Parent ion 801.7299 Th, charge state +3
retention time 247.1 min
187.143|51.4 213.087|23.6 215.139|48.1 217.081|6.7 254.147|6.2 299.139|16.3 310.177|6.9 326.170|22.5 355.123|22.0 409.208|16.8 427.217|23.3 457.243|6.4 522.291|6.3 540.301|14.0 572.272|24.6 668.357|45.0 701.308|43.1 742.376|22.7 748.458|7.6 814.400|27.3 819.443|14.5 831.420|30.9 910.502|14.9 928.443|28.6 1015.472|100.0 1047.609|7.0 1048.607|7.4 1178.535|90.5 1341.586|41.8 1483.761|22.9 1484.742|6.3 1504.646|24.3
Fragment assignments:
- 310.18: y_2
- 457.24: y_3
- 572.27: y_4
- 701.31: y_5
- 814.40: y_6
- 928.44: y_7
- 1015.47: y_8
- 1178.54: y_9
- 1341.59: y_10
- 1504.65: y_11
- 427.22: b_4-17
- 540.30: b_5-17
- 187.14: int(LT-28)
- 215.14: int(LT)
Possible sequences: {"VTKDLTLQYYYSNLEDFYK": 0.99}
Modified residues: none
Molecular formula: C113H163N23O35
Theoretical neutral mass: 2402.1682 Da
Matched intensity: 64%
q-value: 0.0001

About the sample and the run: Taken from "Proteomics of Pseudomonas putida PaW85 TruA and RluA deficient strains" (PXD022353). Biological source: Pseudomonas putida KT2440. Recorded for this sample: strain: PaW85 (KT2440 isogenic); material: whole cells; genotype: truA deletion; medium: M9 glucose + casamino acids; time: mid-log phase. The proteins were cleaved with trypsin. Measurements were performed with LTQ Orbitrap XL as the instrument.